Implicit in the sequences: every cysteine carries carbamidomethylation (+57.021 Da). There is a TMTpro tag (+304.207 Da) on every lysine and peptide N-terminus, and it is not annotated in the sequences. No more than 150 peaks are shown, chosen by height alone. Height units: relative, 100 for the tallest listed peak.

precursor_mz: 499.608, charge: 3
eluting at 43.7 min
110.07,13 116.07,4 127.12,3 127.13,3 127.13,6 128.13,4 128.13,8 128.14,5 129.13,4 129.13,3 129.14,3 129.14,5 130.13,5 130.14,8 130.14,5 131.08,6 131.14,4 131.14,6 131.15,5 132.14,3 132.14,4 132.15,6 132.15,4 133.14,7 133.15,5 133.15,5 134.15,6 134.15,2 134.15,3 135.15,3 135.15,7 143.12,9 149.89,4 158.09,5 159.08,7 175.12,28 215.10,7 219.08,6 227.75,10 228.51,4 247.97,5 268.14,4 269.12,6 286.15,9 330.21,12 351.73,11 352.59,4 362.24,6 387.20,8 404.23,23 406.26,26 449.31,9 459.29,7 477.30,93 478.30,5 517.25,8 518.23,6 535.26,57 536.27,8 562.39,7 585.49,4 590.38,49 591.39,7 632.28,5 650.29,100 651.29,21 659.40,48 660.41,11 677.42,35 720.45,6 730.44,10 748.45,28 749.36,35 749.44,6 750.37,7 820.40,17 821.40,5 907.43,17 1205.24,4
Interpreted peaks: y1 +R at 175.12, y3 +TQ at 404.23, y4 +M at 535.26, y4++ at 268.14, y5 +D at 650.29, y6 +V at 749.36, y7 +A at 820.40, y8 +S at 907.43, b1 +T at 406.26, b2 +A at 477.30, b3 +L at 590.38, b4 +S at 677.42, b5 +A at 748.45, y1-NH3 at 158.09, y2-NH3 at 286.15, y3-NH3 at 387.20, y4-H2O at 517.25, y4-NH3 at 518.23, y5-H2O at 632.28, b2-H2O at 459.29, b4-H2O at 659.40, b5-H2O at 730.44, a2 at 449.31, a3 at 562.39, a5 at 720.45, internal SA-CO at 131.08, internal SA at 159.08, internal VD at 215.10, reporter ion at 127.12, reporter ion at 127.13, reporter ion at 127.13, reporter ion at 128.13, reporter ion at 128.13, reporter ion at 128.14, reporter ion at 129.13, reporter ion at 129.13, reporter ion at 129.14, reporter ion at 129.14, reporter ion at 130.13, reporter ion at 130.14, reporter ion at 130.14, reporter ion at 131.14, reporter ion at 131.14, reporter ion at 131.15, reporter ion at 132.14, reporter ion at 132.14, reporter ion at 132.15, reporter ion at 132.15, reporter ion at 133.14, reporter ion at 133.15, reporter ion at 133.15, reporter ion at 134.15, reporter ion at 134.15, reporter ion at 134.15, reporter ion at 135.15, reporter ion at 135.15, b2 13C at 478.30, y4 13C at 536.27, b3 13C at 591.39, y5 13C at 651.29, b4-H2O 13C at 660.41, y6 13C at 750.37, y7 13C at 821.40
Putative IDs:
1. TALSAVDMTQR [high]
Protein: DNA-directed RNA polymerase I subunit RPA1 (POLR1A, O95602)
Measured neutral mass: 1495.802 Da
Residues the ladder does not order: T9-Q10

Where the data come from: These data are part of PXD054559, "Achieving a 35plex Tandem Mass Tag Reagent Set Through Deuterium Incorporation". The sample derives from Homo sapiens. Recorded for this sample: material: cells. The peptides come from proteins digested with trypsin. The technique used to fragment the peptides was HCD.